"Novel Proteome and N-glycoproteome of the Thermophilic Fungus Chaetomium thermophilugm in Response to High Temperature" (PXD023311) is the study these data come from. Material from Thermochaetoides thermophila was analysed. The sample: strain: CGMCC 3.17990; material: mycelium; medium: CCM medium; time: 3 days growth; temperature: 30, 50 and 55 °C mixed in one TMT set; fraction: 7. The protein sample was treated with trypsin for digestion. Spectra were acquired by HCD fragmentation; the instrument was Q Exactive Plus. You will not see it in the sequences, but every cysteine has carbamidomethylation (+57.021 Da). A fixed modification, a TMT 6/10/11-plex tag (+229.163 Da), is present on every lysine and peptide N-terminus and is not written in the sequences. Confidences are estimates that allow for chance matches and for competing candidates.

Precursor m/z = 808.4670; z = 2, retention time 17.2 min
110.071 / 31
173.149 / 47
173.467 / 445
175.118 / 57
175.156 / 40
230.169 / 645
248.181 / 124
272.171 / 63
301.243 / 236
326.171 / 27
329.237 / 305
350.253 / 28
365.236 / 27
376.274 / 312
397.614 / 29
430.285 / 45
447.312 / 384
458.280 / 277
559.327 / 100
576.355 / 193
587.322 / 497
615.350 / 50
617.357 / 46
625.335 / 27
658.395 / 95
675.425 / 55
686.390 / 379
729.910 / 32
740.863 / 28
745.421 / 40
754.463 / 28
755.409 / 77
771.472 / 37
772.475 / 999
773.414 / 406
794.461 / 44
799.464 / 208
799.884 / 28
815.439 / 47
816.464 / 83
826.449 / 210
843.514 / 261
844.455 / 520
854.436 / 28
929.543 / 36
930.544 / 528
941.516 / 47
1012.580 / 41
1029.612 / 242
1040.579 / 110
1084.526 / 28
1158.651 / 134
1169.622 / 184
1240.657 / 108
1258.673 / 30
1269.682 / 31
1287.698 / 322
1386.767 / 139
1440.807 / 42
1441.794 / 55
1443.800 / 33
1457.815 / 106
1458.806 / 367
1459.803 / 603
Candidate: VEEVSAPVEAK (secure, 99%)
Chemical formula: C66[13C]8H124N14[15N]2O23; Calculated mass: 1614.9234 Da; Error: -2.5 ppm; Cleavages seen: 10 of 10; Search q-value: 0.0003; Source protein: Uncharacterized protein (CTHT_0052820, G0SDS5)
Fragment matches:
110.071 / 31 ?
173.149 / 47 ?
173.467 / 445 ?
175.118 / 57 ?
175.156 / 40 ?
230.169 / 645 tag ion
248.181 / 124 ?
272.171 / 63 ?
301.243 / 236 a1+
326.171 / 27 internal PVE
329.237 / 305 b1+
350.253 / 28 ?
365.236 / 27 ?
376.274 / 312 y1+
397.614 / 29 ?
430.285 / 45 a2+
447.312 / 384 y2+
458.280 / 277 b2+
559.327 / 100 a3+
576.355 / 193 y3+
587.322 / 497 b3+
615.350 / 50 ?
617.357 / 46 ?
625.335 / 27 ?
658.395 / 95 y4-NH3+
675.425 / 55 y4+
686.390 / 379 b4+
729.910 / 32 ?
740.863 / 28 ?
745.421 / 40 ?
754.463 / 28 y5-H2O+
755.409 / 77 b5-H2O+
771.472 / 37 ?
772.475 / 999 y5+
773.414 / 406 ?
794.461 / 44 ?
799.464 / 208 p-H2O++
799.884 / 28 ?
815.439 / 47 ?
816.464 / 83 a6+
826.449 / 210 b6-H2O+
843.514 / 261 y6+
844.455 / 520 b6+
854.436 / 28 ?
929.543 / 36 ?
930.544 / 528 y7+
941.516 / 47 b7+
1012.580 / 41 y8-NH3+
1029.612 / 242 y8+
1040.579 / 110 b8+
1084.526 / 28 ?
1158.651 / 134 y9+
1169.622 / 184 b9+
1240.657 / 108 b10+
1258.673 / 30 ?
1269.682 / 31 y10-H2O+
1287.698 / 322 y10+
1386.767 / 139 ?
1440.807 / 42 ?
1441.794 / 55 ?
1443.800 / 33 ?
1457.815 / 106 ?
1458.806 / 367 ?
1459.803 / 603 ?